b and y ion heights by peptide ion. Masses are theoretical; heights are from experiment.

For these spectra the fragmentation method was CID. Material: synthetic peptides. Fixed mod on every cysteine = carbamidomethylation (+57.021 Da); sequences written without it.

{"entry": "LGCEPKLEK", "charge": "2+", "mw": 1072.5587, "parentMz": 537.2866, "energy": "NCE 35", "mz_values": [171.1128, 259.1708, 276.1554, 307.6972, 331.1435, 343.1705, 372.2185, 389.2395, 399.7126, 452.2339, 460.1860, 464.2339, 480.7446, 517.3344, 557.2388, 614.3872, 685.3338, 743.4298, 798.4178, 903.4604, 927.4604, 960.4819], "intensity_values": [4.4, 0.8, 6.3, 0.2, 19.3, 0.3, 0.5, 11.7, 0.7, 90.8, 19.1, 1.3, 100.0, 5.1, 1.2, 90.6, 5.6, 29.2, 12.1, 15.6, 47.5, 13.2], "assignment": ["b2", "y4²⁺", "y2", "y5²⁺", "b3", "b6²⁺", "y6²⁺", "y3", "b7²⁺", "y7²⁺", "b4", "b8²⁺", "y8²⁺", "y4", "b5", "y5", "b6", "y6", "b7", "y7", "b8", "y8"]}

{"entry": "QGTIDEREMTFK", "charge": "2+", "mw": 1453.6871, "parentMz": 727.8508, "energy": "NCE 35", "mz_values": [287.1350, 294.1812, 395.2289, 400.2191, 406.2102, 465.2198, 470.7315, 515.2460, 526.2694, 528.2449, 530.7401, 581.2639, 635.3108, 644.2886, 654.7981, 655.3120, 663.8215, 800.3897, 811.4131, 929.4323, 940.4557, 1055.4827, 1060.4728, 1161.5205, 1168.5667, 1269.6144, 1308.5889, 1326.6359], "intensity_values": [16.5, 56.7, 25.3, 63.0, 8.6, 42.1, 66.2, 44.8, 39.1, 18.6, 3.3, 29.0, 30.2, 9.9, 49.3, 76.8, 73.3, 4.6, 35.5, 26.3, 100.0, 34.2, 20.4, 27.5, 8.7, 9.8, 26.2, 8.5], "assignment": ["b3", "y2", "y3", "b4", "y6²⁺", "b8²⁺", "y7²⁺", "b5", "y4", "y8²⁺", "b9²⁺", "b10²⁺", "y10²⁺", "b6", "b11²⁺", "y5", "y11²⁺", "b7", "y6", "b8", "y7", "y8", "b9", "b10", "y9", "y10", "b11", "y11"]}

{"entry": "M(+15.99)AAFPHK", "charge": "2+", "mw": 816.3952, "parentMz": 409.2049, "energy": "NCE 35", "mz_values": [147.1128, 219.0798, 264.6501, 284.1717, 290.1169, 300.1686, 335.6872, 336.1521, 381.2245, 437.1853, 528.2929, 534.2381, 599.3300, 670.3671, 671.2970], "intensity_values": [18.5, 54.4, 2.5, 12.2, 36.0, 7.8, 4.8, 9.1, 100.0, 23.8, 47.3, 4.0, 82.3, 24.9, 44.6], "assignment": ["y1", "b2", "y4²⁺", "y2", "b3", "y5²⁺", "y6²⁺", "b6²⁺", "y3", "b4", "y4", "b5", "y5", "y6", "b6"]}

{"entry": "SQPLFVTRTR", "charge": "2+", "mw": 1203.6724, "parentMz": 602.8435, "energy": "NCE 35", "mz_values": [175.1190, 216.0979, 276.1666, 313.1506, 316.6956, 390.2298, 426.2347, 432.2677, 446.7718, 465.2638, 495.2982, 533.3154, 559.3275, 573.3031, 632.3839, 672.3715, 773.4192, 779.4523, 892.5363, 929.5203, 989.5891, 1030.5680], "intensity_values": [2.2, 9.9, 3.3, 1.8, 0.1, 2.5, 1.9, 1.8, 0.9, 2.9, 100.0, 5.7, 2.3, 2.7, 7.0, 0.9, 0.6, 8.9, 3.2, 6.0, 18.0, 7.5], "assignment": ["y1", "b2", "y2", "b3", "y5²⁺", "y6²⁺", "b4", "y3", "y7²⁺", "b8²⁺", "y8²⁺", "y4", "y9²⁺", "b5", "y5", "b6", "b7", "y6", "y7", "b8", "y8", "b9"]}

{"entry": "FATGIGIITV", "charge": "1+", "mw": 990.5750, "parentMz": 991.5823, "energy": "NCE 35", "mz_values": [320.1605, 332.2180, 377.1819, 445.3021, 490.2660, 502.3235, 547.2875, 615.4076, 660.3715, 672.4291, 773.4556, 773.4767, 844.5139, 874.5033], "intensity_values": [0.6, 1.4, 0.9, 5.3, 7.8, 7.6, 7.5, 11.6, 58.7, 13.1, 100.0, 100.0, 0.6, 49.2], "assignment": ["b3", "y3", "b4", "y4", "b5", "y5", "b6", "y6", "b7", "y7", "b8", "y8", "y9", "b9"]}

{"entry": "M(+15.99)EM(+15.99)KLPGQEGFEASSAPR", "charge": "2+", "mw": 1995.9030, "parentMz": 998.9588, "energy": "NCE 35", "mz_values": [343.2088, 424.1207, 430.2408, 461.2249, 517.2729, 552.2156, 567.2519, 588.3100, 589.7755, 640.7861, 665.2997, 666.8126, 705.3074, 717.3526, 723.3546, 762.3525, 784.3420, 787.4021, 819.3739, 860.9198, 863.3766, 864.4210, 911.9030, 921.4424, 925.4411, 947.4325, 1050.4851, 1076.4751, 1133.4966, 1178.5437, 1235.5651, 1280.5649, 1332.6179, 1409.6075, 1445.7019, 1480.6447, 1567.6768, 1573.7969, 1654.7087, 1720.8323, 1725.7458, 1822.7986, 1849.8749], "intensity_values": [0.4, 2.7, 0.8, 0.1, 1.4, 4.2, 0.1, 3.4, 0.1, 0.2, 12.7, 1.7, 0.1, 1.4, 1.0, 0.2, 0.3, 1.9, 0.4, 6.8, 0.3, 0.7, 0.3, 7.1, 0.5, 0.6, 3.9, 1.7, 0.1, 1.0, 4.0, 0.6, 100.0, 1.4, 12.0, 0.9, 0.3, 1.4, 0.3, 0.1, 1.6, 0.1, 0.1], "assignment": ["y3", "b3", "y4", "y9²⁺", "y5", "b4", "b10²⁺", "y6", "y11²⁺", "b11²⁺", "b5", "y13²⁺", "b12²⁺", "y7", "y14²⁺", "b6", "b14²⁺", "y15²⁺", "b7", "y16²⁺", "b16²⁺", "y8", "b17²⁺", "y9", "y17²⁺", "b8", "y10", "b9", "b10", "y11", "y12", "b11", "y13", "b12", "y14", "b13", "b14", "y15", "b15", "y16", "b16", "b17", "y17"]}

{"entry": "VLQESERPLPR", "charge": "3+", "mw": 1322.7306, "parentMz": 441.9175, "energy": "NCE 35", "mz_values": [175.1190, 193.1315, 213.1598, 272.1717, 319.7085, 341.2183, 384.2298, 385.2558, 421.7220, 427.7458, 470.2484, 470.2609, 482.3085, 492.2671, 526.7904, 556.2964, 557.2930, 575.3168, 612.8384, 638.4097, 686.3356, 767.4523, 842.4366], "intensity_values": [0.2, 0.1, 10.6, 0.3, 0.8, 2.2, 0.9, 0.2, 1.2, 2.8, 0.5, 0.5, 1.4, 8.7, 0.2, 100.0, 12.8, 0.1, 13.0, 0.2, 0.1, 0.1, 0.1], "assignment": ["y1", "y3²⁺", "b2", "y2", "y5²⁺", "b3", "y6²⁺", "y3", "b7²⁺", "y7²⁺", "b8²⁺", "b4", "y4", "y8²⁺", "b9²⁺", "y9²⁺", "b5", "b10²⁺", "y10²⁺", "y5", "b6", "y6", "b7"]}

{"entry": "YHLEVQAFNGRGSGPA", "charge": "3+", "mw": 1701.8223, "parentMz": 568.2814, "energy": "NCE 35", "mz_values": [187.1077, 244.1292, 272.1317, 301.1295, 301.1562, 321.6659, 331.1612, 358.1777, 385.6952, 388.1827, 414.2136, 421.2138, 431.7119, 467.2305, 494.7480, 531.2598, 543.2562, 544.2838, 551.7695, 580.2802, 580.7940, 601.3052, 642.3246, 645.3153, 658.3307, 686.8415, 701.8573, 715.3482, 730.3575, 758.8682, 770.3832, 770.3868, 841.4203, 862.4166, 933.4537, 988.4887, 1102.5316], "intensity_values": [8.7, 12.7, 0.3, 6.3, 6.3, 1.4, 1.8, 15.9, 23.2, 7.1, 4.7, 46.8, 35.6, 23.4, 89.9, 3.0, 14.5, 17.4, 25.9, 5.4, 5.4, 43.5, 10.7, 2.8, 15.9, 6.5, 3.0, 72.2, 35.2, 100.0, 17.6, 17.6, 32.4, 14.4, 10.5, 7.3, 1.1], "assignment": ["y2", "y3", "b4²⁺", "b2", "y7²⁺", "b5²⁺", "y4", "y8²⁺", "b6²⁺", "y5", "b3", "b7²⁺", "y9²⁺", "y10²⁺", "b8²⁺", "y11²⁺", "b4", "y6", "b9²⁺", "b10²⁺", "y12²⁺", "y7", "b5", "y13²⁺", "b11²⁺", "b12²⁺", "y14²⁺", "y8", "b13²⁺", "b14²⁺", "b6", "y15²⁺", "b7", "y9", "y10", "b8", "b9"]}

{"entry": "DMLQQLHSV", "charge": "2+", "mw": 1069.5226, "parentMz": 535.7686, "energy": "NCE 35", "mz_values": [205.1183, 228.1343, 247.0747, 292.1635, 342.1772, 356.1928, 360.1588, 412.7349, 433.7131, 455.2613, 477.2291, 478.2551, 488.2173, 583.3198, 616.2759, 711.3784, 729.3600, 824.4625, 866.4189, 953.4509, 955.5030], "intensity_values": [7.9, 0.3, 68.5, 0.2, 70.6, 4.6, 47.1, 72.2, 2.3, 43.1, 15.1, 10.6, 26.8, 76.4, 24.2, 100.0, 48.0, 76.0, 14.4, 2.9, 0.1], "assignment": ["y2", "y4²⁺", "b2", "y5²⁺", "y3", "y6²⁺", "b3", "y7²⁺", "b7²⁺", "y4", "b8²⁺", "y8²⁺", "b4", "y5", "b5", "y6", "b6", "y7", "b7", "b8", "y8"]}

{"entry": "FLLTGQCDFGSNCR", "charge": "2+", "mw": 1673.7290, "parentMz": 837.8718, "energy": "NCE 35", "mz_values": [261.1598, 335.1496, 374.2438, 428.1743, 449.1925, 475.2915, 508.1896, 532.3130, 536.2245, 572.2189, 593.2460, 600.7297, 651.2535, 660.3715, 707.7955, 740.3145, 764.3376, 820.4022, 855.3414, 935.4291, 1015.3720, 1082.4976, 1139.5190, 1143.4307, 1200.4520, 1226.5510, 1301.4998, 1340.5940, 1414.5839, 1500.6246, 1527.6678], "intensity_values": [9.5, 7.1, 7.2, 0.3, 11.5, 9.1, 1.1, 3.1, 16.6, 2.3, 58.2, 8.3, 48.4, 8.3, 100.0, 36.6, 6.7, 27.0, 27.9, 15.3, 58.1, 13.2, 5.6, 20.3, 74.9, 3.8, 50.3, 3.5, 12.1, 2.6, 0.4], "assignment": ["b2", "y2", "b3", "y7²⁺", "y3", "b4", "y8²⁺", "b5", "y4", "y9²⁺", "y5", "y10²⁺", "y11²⁺", "b6", "y12²⁺", "y6", "y13²⁺", "b7", "y7", "b8", "y8", "b9", "b10", "y9", "y10", "b11", "y11", "b12", "y12", "b13", "y13"]}